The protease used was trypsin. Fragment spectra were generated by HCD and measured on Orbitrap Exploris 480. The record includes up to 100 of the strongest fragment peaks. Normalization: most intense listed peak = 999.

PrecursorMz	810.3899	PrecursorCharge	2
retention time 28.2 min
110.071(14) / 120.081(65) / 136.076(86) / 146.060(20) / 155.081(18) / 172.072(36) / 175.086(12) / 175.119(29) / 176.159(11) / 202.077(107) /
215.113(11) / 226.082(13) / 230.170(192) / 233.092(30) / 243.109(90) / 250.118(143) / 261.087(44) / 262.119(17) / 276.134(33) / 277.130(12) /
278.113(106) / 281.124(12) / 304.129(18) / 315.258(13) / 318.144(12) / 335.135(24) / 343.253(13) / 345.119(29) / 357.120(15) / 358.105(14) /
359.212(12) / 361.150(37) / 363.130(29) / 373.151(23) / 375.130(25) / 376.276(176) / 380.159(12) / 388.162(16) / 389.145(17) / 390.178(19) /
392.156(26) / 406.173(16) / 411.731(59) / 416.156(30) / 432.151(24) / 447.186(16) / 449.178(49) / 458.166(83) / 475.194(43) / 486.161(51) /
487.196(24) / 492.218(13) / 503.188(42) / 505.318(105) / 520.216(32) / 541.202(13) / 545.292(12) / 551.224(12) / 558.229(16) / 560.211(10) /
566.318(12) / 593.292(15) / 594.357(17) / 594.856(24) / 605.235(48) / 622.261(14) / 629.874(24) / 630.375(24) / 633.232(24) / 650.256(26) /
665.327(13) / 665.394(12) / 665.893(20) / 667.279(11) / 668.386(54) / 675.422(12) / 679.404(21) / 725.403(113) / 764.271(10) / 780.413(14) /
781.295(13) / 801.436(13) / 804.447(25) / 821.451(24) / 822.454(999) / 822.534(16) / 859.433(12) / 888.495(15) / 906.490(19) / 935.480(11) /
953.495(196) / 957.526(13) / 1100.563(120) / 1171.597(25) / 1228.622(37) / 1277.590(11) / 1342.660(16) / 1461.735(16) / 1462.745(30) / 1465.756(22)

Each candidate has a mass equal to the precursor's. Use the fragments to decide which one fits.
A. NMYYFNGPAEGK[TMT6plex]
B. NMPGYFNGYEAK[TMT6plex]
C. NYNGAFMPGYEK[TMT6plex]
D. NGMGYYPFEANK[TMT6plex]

C.

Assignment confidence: confident
Ions assigned: Imm-F (120.081), Imm-Y (136.076), internal PG (155.081), internal NG (172.072), whole tag (230.170), internal NGA (243.109), a2 (250.118), b2-NH3 (261.087), internal GAF (276.134), b2 (278.113), internal PGY (318.144), internal YNG (335.135), b3-NH3 (375.130), y1 (376.276), internal NGAF (390.178), b3 (392.156), internal YNGA (406.173), b4-NH3 (432.151), internal PGYE (447.186), b4 (449.178), a5 (492.218), b5-NH3 (503.188), y2 (505.318), b5 (520.216), b6-NH3 (650.256), b6 (667.279), y3 (668.386), y4 (725.403), b7-NH3 (781.295), y5-H2O (804.447), y5 (822.454), y6-H2O (935.480), y6 (953.495), y7 (1100.563), y8 (1171.597), y9 (1228.622), y10 (1342.660)